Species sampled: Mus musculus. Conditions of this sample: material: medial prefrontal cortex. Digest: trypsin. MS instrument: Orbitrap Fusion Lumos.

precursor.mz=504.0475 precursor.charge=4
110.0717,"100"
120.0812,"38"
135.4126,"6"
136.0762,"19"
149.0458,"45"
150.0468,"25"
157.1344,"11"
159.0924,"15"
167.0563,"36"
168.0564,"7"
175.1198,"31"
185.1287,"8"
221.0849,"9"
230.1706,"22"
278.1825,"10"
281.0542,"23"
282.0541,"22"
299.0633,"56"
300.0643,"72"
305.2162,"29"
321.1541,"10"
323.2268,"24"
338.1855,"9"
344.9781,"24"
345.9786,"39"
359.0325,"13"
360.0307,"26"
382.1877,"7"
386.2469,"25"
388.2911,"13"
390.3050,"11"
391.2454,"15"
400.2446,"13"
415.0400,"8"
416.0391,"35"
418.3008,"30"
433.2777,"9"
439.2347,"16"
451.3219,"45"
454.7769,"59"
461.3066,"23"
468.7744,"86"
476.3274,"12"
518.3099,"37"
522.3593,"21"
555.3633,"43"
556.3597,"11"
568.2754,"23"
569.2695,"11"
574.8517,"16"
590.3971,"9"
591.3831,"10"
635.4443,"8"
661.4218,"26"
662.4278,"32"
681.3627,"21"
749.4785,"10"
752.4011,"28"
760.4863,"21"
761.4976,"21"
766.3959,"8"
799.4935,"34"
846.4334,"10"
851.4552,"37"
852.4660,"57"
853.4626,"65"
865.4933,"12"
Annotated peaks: 110.07 [immonium H] | 120.08 [immonium F] | 136.08 [immonium Y] | 175.12 [y_1] | 278.18 [b_2^2+] | 305.22 [tag ion] | 321.15 [y_2-NH3] | 338.19 [y_2] | 382.19 [int. HPF] | 390.31 [a_1] | 391.25 [b_4-H2O^2+] | 400.24 [b_4^2+] | 418.30 [b_1] | 439.23 [y_3] | 468.77 [b_5^2+] | 518.31 [b_6^2+] | 555.36 [b_2] | 568.28 [y_4] | 574.85 [b_7^2+] | 681.36 [y_5] | 752.40 [y_6] | 799.49 [b_4] | 865.49 [y_7]
Putative peptide: (tmtpro)-IHPFHVLIALETYR 99%
PTMs: a TMTpro tag on the N-terminus; Formula: C90[13C]7H150N22[15N]2O22; Theoretical neutral mass: 2012.1532 Da; Error: +3.8 ppm; Cleavages seen: 12 of 13; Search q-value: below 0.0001; Neutral mass: 2012.161 Da; Residues whose order the peaks leave open: P3-F4